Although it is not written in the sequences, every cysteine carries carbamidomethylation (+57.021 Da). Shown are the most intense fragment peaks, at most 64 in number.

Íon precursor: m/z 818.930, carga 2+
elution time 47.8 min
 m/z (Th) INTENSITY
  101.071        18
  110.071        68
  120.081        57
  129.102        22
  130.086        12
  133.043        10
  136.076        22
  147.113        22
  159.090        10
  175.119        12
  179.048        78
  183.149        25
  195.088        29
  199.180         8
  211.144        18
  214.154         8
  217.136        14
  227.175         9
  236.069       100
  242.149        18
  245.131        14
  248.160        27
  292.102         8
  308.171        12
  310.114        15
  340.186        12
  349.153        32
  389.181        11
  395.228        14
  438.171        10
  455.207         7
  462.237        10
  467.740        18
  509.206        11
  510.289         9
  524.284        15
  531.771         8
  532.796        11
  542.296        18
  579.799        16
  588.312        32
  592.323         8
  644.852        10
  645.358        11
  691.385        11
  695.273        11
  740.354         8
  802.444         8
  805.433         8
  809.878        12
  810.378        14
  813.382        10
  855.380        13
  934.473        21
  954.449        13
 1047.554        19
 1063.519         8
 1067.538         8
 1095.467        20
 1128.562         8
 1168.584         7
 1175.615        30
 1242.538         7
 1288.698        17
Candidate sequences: {"IGHLGNVNELQLLGC": "99%"}
Molecular formula: C70H117N21O22S
Theoretical neutral mass: 1635.8403 Da
Backbone bonds with an ion: 10 of 14
Peptide ends: one end was not made by the enzyme
Order taken from the database: I1-H3, L4-N6
Annotated peaks: immonium Q 101.071; immonium H 110.071; immonium C(cam) 133.043; y1 179.048; int GH 195.088; int LL-CO 199.180; int LQ-CO 214.154; int LL 227.175; y2 236.069; int LQ 242.149; b3 308.171; y3 349.153; y4 462.237; b9++ 467.740; b10++ 524.284; b11-NH3++ 579.799; b11++ 588.312; b6 592.323; b12++ 644.852; b12++ iso1 645.358; b7 691.385; b8 805.433; b9 934.473; b10 1047.554; b11 1175.615; b12 1288.698

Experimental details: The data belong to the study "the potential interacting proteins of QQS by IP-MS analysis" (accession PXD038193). This one is from Arabidopsis thaliana. Experimental condition: material: anthers; time: flower stage 12-15; genotype: wild type; extract: anti-FLAG immunoprecipitation. Digestion was done with trypsin. Precursors were fragmented using HCD; instrument: LTQ.